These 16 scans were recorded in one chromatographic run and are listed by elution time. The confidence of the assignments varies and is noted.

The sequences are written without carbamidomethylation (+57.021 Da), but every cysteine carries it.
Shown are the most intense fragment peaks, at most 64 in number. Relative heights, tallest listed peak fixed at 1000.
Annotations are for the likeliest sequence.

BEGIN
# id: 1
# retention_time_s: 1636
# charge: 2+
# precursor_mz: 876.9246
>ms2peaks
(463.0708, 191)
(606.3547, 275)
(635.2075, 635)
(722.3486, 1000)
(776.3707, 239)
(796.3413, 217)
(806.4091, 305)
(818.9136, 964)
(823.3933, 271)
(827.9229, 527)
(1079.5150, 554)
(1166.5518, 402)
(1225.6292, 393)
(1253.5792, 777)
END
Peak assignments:
  722.3486 y6
  823.3933 y7
  1079.5150 y10
  1166.5518 y11
  1253.5792 y12
ID: TTPTVSSGQATPTS(ph)PIK - likely, 80%; TTPTVSSGQATPT(ph)SPIK - long shot, 10%
Neutral mass: 1751.835 Da

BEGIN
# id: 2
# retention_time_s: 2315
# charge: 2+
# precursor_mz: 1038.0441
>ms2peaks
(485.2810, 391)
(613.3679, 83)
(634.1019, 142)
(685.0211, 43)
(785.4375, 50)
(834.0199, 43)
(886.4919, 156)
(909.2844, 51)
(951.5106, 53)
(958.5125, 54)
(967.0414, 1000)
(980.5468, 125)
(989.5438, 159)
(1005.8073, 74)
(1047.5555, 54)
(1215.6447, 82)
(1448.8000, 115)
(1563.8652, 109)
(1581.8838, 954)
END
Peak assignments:
  485.2810 y4
  613.3679 y5
  785.4375 y7
  886.4919 y8
  1215.6447 y11
  1563.8652 y15-H2O
  1581.8838 y15
ID: TS(ph)PKPAVVETVTTAKPQQI - likely, 75%; T(ph)SPKPAVVETVTTAKPQQI - long shot, 15%
Neutral mass: 2074.074 Da

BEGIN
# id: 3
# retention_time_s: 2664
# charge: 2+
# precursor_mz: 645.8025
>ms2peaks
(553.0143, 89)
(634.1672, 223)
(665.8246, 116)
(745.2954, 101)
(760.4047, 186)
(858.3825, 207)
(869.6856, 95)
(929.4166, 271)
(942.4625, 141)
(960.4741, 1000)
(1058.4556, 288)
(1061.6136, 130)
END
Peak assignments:
  745.2954 b7
  760.4047 b8-H3PO4
  858.3825 b8
  929.4166 b9
  960.4741 b10-H3PO4
  1058.4556 b10
ID: KTGS(ph)YGALAEIT - toss-up, 55%; KT(ph)GSYGALAEIT - long shot, 25%
Neutral mass: 1289.590 Da

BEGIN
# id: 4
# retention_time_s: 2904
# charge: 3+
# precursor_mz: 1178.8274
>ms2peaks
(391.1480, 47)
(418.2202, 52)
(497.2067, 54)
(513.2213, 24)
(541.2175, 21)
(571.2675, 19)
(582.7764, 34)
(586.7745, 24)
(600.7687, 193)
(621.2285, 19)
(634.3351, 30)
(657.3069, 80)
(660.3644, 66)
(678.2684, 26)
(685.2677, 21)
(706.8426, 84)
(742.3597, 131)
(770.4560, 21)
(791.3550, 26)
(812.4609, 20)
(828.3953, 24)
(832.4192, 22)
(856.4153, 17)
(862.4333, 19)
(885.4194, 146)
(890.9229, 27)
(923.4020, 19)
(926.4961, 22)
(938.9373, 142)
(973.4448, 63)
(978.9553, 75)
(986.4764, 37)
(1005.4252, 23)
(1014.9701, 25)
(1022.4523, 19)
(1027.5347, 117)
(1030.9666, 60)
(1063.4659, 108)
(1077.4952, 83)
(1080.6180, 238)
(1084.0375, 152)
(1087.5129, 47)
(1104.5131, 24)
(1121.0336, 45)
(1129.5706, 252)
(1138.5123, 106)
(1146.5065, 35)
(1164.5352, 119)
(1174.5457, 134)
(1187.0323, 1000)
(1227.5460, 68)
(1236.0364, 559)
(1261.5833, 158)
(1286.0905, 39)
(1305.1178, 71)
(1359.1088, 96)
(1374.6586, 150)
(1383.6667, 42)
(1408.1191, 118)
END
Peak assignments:
  391.1480 int. MMQ
  582.7764 y11^2
  621.2285 b5
  660.3644 y5
  832.4192 y7
  938.9373 y19^2
  973.4448 y20-H3PO4^2
  1022.4523 y20^2
  1030.9666 y21-H3PO4^2
  1077.4952 y10
  1138.5123 y23-H3PO4^2
  1146.5065 y11-H2O
  1164.5352 y11
  1187.0323 y24-H3PO4^2
  1236.0364 y24^2
  1408.1191 y28-H3PO4^2
ID: TEMMQVDEVPSQDS(ph)PGAAESSISGGMGDKVEER isolated at M+1 - likely, 80%
Neutral mass: 3533.460 Da (M+1 peak)

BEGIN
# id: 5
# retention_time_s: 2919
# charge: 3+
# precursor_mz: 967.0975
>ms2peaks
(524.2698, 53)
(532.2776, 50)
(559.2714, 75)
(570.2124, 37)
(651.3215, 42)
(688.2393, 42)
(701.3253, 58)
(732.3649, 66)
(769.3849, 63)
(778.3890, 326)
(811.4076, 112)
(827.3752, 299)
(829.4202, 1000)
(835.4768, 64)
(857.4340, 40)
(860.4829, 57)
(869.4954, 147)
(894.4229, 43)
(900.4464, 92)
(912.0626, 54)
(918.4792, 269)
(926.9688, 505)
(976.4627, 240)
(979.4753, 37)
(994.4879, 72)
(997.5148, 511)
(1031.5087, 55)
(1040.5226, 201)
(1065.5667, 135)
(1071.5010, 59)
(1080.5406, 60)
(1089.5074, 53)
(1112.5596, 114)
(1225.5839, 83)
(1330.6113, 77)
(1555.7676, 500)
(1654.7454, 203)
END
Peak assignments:
  524.2698 int. PEPSL
  651.3215 y13-NH3^2
  732.3649 y7
  778.3890 y16-H3PO4^2
  811.4076 y8-H2O
  827.3752 y16^2
  829.4202 y8
  900.4464 y9
  926.9688 y19-H3PO4^2
  997.5148 y10
  1225.5839 y24-H2O^2
  1555.7676 y16-H3PO4
ID: MQN(deam)GFGSPEPSLPGT(ph)PHSPAPPSGGTWK - long shot, 35%; MQNGFGSPEPSLPGTPHS(ph)PAPPSGGTWK isolated at M+1 - long shot, 15%; MQNGFGSPEPSLPGT(ph)PHSPAPPSGGTWK isolated at M+1 - long shot, 5%
Neutral mass: 2898.271 Da

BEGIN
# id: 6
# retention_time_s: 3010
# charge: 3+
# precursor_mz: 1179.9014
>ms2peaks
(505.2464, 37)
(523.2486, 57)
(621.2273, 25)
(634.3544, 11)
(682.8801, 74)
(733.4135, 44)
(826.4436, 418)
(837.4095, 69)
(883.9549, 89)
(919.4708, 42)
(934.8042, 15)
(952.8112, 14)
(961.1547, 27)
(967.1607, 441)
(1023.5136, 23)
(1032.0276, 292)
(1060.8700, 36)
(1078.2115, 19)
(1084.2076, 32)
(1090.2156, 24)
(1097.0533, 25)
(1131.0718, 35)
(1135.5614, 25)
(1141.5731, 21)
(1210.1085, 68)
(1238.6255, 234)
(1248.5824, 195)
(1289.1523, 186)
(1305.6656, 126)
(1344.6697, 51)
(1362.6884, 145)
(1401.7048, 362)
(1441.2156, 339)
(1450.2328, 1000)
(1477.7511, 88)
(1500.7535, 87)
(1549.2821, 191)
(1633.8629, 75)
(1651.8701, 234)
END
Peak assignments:
  634.3544 y11^2
  682.8801 y12^2
  733.4135 y13^2
  826.4436 y15^2
  883.9549 y16^2
  919.4708 y17^2
  1023.5136 y19-NH3^2
  1032.0276 y19^2
  1210.1085 y23^2
  1238.6255 y24^2
  1441.2156 y28-H3PO4^2
  1633.8629 y15-H2O
  1651.8701 y15
ID: TASTPTPPQT(ph)GGGLEPQAN(deam)GETPQVAVIVRPDDR - likely, 80%
Neutral mass: 3536.682 Da

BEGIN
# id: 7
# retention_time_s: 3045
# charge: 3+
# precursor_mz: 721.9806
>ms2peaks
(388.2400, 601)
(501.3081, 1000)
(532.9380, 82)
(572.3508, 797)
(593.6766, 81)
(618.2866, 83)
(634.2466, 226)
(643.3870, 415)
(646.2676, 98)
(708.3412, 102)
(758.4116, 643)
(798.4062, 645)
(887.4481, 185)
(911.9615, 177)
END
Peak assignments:
  501.3081 y5
  572.3508 y6
  643.3870 y7
  708.3412 b6
  758.4116 y8
  887.4481 y9
ID: TMALQYGSES(ph)EEDAALAAAR - toss-up, 40%; TMALQYGS(ph)ESEEDAALAAAR - long shot, 30%; TMALQY(ph)GSESEEDAALAAAR - long shot, 10%; T(ph)MALQYGSESEEDAALAAAR - long shot, 5%
Neutral mass: 2162.920 Da

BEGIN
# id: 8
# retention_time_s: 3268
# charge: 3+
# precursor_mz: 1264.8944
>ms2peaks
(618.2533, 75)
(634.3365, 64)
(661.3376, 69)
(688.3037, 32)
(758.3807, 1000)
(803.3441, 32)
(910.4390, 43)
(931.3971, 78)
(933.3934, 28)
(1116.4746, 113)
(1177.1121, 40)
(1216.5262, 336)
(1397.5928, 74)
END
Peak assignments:
  618.2533 int. PGNAYD
  661.3376 y5
  688.3037 b7
  758.3807 y6
  803.3441 b8
  931.3971 b10
  1116.4746 b12
ID: GQPGNAYDGAGQPSAAYLSM(ox)SQGAVANANST(ph)PPPYER isolated at M+2 - long shot, 30%; GQPGNAYDGAGQPSAAYLSM(ox)SQGAVANANS(ph)TPPPYER isolated at M+2 - long shot, 15%
Neutral mass: 3791.661 Da (M+2 peak)

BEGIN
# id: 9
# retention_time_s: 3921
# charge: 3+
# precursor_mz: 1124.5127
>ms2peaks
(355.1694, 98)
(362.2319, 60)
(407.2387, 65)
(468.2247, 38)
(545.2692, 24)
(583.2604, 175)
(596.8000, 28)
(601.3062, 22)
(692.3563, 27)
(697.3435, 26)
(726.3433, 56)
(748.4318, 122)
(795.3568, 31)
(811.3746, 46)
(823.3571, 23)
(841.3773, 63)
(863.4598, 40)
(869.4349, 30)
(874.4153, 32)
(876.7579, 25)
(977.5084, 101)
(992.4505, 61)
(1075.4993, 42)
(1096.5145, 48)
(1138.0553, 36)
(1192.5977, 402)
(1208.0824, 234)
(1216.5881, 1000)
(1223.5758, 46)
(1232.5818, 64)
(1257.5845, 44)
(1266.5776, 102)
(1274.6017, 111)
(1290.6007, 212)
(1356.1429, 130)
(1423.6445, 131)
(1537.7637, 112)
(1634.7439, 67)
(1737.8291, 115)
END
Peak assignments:
  545.2692 b5-H2O
  596.8000 y11-H3PO4^2
  726.3433 b6
  748.4318 y7-H3PO4
  823.3571 b7-H2O
  841.3773 b7
  863.4598 y8-H3PO4
  977.5084 y9-H3PO4
  1075.4993 y9
  1192.5977 y11-H3PO4
  1216.5881 y22-H3PO4^2
  1290.6007 b11-H2O
  1423.6445 b12
  1634.7439 y14
ID: TLGYQYDPEQLDLAENMVSQNDGS(ph)FISKK isolated at M+1 - toss-up, 40%; TLGYQYDPEQLDLAENMVSQNDGSFIS(ph)KK isolated at M+1 - long shot, 35%; TLGYQYDPEQLDLAEN(deam)MVSQNDGS(ph)FISKK - long shot, 15%
Neutral mass: 3370.516 Da (M+1 peak)

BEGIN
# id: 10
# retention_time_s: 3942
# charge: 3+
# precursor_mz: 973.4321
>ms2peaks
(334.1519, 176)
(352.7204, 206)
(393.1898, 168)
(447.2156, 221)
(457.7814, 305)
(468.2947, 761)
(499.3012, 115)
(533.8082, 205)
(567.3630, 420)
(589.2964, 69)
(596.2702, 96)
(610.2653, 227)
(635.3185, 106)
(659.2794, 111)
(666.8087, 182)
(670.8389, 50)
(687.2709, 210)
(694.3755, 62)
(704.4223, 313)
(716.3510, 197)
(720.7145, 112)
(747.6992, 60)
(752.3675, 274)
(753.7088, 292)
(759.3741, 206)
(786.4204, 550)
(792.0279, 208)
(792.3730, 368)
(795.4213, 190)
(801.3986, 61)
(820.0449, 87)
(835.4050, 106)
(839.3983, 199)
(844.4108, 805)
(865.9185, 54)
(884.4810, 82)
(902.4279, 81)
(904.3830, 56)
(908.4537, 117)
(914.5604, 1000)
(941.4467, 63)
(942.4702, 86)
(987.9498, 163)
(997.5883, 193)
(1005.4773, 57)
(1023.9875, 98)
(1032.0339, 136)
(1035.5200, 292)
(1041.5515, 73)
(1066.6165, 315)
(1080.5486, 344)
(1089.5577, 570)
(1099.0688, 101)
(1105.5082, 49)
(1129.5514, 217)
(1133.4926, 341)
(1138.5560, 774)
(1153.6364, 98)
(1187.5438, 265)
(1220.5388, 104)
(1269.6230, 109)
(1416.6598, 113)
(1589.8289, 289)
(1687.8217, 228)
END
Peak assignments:
  352.7204 y6^2
  447.2156 b4-H3PO4
  457.7814 y8^2
  468.2947 y4
  499.3012 y9-H3PO4^2
  567.3630 y5
  635.3185 y11^2
  670.8389 y12^2
  687.2709 int. PPES(ph)PV
  704.4223 y6
  752.3675 y13^2
  795.4213 y15-H3PO4^2
  835.4050 y15-H2O^2
  844.4108 y15^2
  914.5604 y8
  942.4702 y17^2
  997.5883 y9-H3PO4
  1133.4926 b10-H3PO4
  1138.5560 y21-H3PO4^2
  1187.5438 y21^2
  1269.6230 y11
  1589.8289 y15-H3PO4
  1687.8217 y15
ID: ISYT(ph)PPES(ph)PVPSYASST(ph)PLHVPVPR - toss-up, 55%; IS(ph)YTPPES(ph)PVPSYASST(ph)PLHVPVPR - long shot, 30%
Neutral mass: 2917.274 Da

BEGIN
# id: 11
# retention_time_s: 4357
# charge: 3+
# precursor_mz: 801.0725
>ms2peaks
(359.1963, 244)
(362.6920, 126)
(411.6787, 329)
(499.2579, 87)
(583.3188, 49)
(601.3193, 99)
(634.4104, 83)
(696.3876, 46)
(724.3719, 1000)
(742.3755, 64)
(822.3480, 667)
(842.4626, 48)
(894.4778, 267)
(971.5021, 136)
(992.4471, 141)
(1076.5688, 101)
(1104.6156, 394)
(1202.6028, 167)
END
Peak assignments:
  359.1963 b4
  362.6920 y7-H3PO4^2
  411.6787 y7^2
  499.2579 y5-H3PO4
  583.3188 b6-H2O
  601.3193 b6
  696.3876 b7-H2O
  724.3719 y7-H3PO4
  822.3480 y7
  842.4626 b8
  894.4778 y9-H3PO4
  971.5021 b9
  992.4471 y9
  1104.6156 y11-H3PO4
  1202.6028 y11
ID: SALSLELQEVEPLGLPQAS(ph)PSR - likely, 80%; SALSLELQEVEPLGLPQASPS(ph)R - long shot, 10%
Neutral mass: 2400.196 Da

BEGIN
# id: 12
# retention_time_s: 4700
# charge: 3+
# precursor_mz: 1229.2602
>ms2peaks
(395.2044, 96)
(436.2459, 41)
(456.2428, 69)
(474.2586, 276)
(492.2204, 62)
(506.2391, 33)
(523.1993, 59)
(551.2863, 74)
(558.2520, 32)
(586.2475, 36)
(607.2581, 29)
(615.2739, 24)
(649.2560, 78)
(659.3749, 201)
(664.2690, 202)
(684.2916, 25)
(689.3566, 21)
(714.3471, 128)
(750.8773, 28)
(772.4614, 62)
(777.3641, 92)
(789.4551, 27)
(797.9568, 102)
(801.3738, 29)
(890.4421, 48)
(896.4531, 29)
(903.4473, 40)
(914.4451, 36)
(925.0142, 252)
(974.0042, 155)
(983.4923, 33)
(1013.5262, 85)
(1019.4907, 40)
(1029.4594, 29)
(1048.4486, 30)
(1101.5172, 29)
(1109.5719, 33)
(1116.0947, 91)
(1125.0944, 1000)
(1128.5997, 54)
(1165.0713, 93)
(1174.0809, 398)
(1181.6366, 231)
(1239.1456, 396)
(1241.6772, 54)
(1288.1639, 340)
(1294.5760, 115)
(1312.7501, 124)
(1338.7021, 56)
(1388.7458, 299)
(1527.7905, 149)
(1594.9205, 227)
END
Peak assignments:
  456.2428 y4-H2O
  474.2586 y4
  551.2863 b6-H3PO4
  586.2475 int. PSTN(deam)GQ
  649.2560 b6
  659.3749 y6
  689.3566 int. PLDYSL
  714.3471 b7-H3PO4
  772.4614 y7
  789.4551 y15-NH3^2
  797.9568 y15^2
  801.3738 b8-H3PO4
  925.0142 y18-H3PO4^2
  974.0042 y18^2
  1013.5262 b10-H3PO4
  1125.0944 y22-H3PO4^2
  1165.0713 y22-H2O^2
  1174.0809 y22^2
  1181.6366 y23-H3PO4^2
  1239.1456 y24-H3PO4^2
  1312.7501 y12
  1338.7021 b13-H3PO4
  1388.7458 y27-H3PO4^2
  1527.7905 y29-H3PO4^2
  1594.9205 y15
ID: VGS(ph)PLDYSLVDLPSTN(deam)GQS(ph)PGKAIENLIGKPTEK - very likely, 90%
Modifications: phosphorylation on S3, deamidation on N16 and phosphorylation on S19; Error: +0.3 ppm; Neutral mass: 3684.759 Da

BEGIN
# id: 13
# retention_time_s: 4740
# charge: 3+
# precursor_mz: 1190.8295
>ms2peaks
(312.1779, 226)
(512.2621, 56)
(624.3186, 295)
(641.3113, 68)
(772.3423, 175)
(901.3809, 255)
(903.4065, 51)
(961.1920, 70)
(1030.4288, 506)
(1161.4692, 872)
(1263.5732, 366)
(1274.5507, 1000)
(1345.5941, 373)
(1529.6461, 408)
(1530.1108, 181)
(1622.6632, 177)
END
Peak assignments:
  312.1779 y2
  512.2621 y4
  641.3113 y5
  772.3423 y6
  901.3809 y7
  1030.4288 y8
  1161.4692 y9
  1263.5732 y21-H3PO4^2
  1274.5507 y10
  1345.5941 y11
ID: GGLWDDDDAPRPS(ph)QFEEDLALMEEMEAEHR isolated at M+2 - very likely, 85%
Modifications: phosphorylation on S13; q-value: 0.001; Neutral mass: 3569.467 Da (M+2 peak)

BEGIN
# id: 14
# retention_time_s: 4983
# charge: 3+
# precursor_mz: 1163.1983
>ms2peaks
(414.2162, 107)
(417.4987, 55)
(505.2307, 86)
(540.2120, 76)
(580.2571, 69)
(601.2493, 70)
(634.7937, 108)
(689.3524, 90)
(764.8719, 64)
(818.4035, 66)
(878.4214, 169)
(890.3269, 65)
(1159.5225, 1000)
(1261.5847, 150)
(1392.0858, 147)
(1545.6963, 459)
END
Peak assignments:
  505.2307 y4
  580.2571 y10^2
  689.3524 y6
  818.4035 y7
  878.4214 y16^2
  1159.5225 y10
  1545.6963 y14
ID: QM(ox)DT(ph)VLSSSPDVLFDPIN(deam)GLTPDEEALSNER isolated at M+1 - toss-up, 55%
Neutral mass: 3486.573 Da (M+1 peak)

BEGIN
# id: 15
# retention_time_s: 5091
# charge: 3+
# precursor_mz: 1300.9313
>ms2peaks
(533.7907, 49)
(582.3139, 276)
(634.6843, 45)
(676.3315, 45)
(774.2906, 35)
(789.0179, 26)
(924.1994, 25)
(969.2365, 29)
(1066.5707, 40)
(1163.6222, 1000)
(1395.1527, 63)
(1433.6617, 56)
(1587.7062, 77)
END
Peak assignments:
  533.7907 y9^2
  582.3139 y10^2
  774.2906 b7
  1066.5707 y9
  1163.6222 y10
ID: SVNEDDNPPS(ph)PIGGDMM(ox)DSLISQLQPPPQQQPFPK isolated at M+1 - long shot, 20%; SVNEDDNPPS(ph)PIGGDM(ox)MDSLISQLQPPPQQQPFPK isolated at M+1 - long shot, 20%; SVNEDDNPPSPIGGDM(ox)MDSLIS(ph)QLQPPPQQQPFPK isolated at M+1 - long shot, 10%; SVNEDDNPPSPIGGDM(ox)MDS(ph)LISQLQPPPQQQPFPK isolated at M+1 - long shot, 5%
Neutral mass: 3899.772 Da (M+1 peak)

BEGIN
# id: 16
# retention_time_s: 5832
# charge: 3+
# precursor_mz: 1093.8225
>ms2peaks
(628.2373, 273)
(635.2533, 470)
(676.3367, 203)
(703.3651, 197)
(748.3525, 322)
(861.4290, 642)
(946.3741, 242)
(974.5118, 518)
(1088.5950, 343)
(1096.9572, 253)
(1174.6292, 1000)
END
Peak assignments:
  628.2373 b6-NH3
  748.3525 y6
  861.4290 y7
  974.5118 y8
  1174.6292 y10
ID: CGLGQENS(ph)DNEHLVENEVSLLLEESDLR isolated at M+1 - toss-up, 45%
Neutral mass: 3278.446 Da (M+1 peak)

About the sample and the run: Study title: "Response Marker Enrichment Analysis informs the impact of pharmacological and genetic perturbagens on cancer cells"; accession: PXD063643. The sample was sourced from Homo sapiens. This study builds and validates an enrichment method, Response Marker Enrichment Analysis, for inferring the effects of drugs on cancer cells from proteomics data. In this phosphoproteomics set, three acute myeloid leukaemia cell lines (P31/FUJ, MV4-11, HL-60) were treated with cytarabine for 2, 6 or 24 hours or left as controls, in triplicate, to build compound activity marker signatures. Recorded for this sample: strain: HL-60; material: acute myeloid leukaemia cell line cells; health: acute myeloid leukaemia; treatment: cytarabine; dose: 2 µM; time: 2 h; extract: phosphopeptide enrichment (TiO2). The enzyme used for digestion was trypsin. The mass spectrometer was Q Exactive.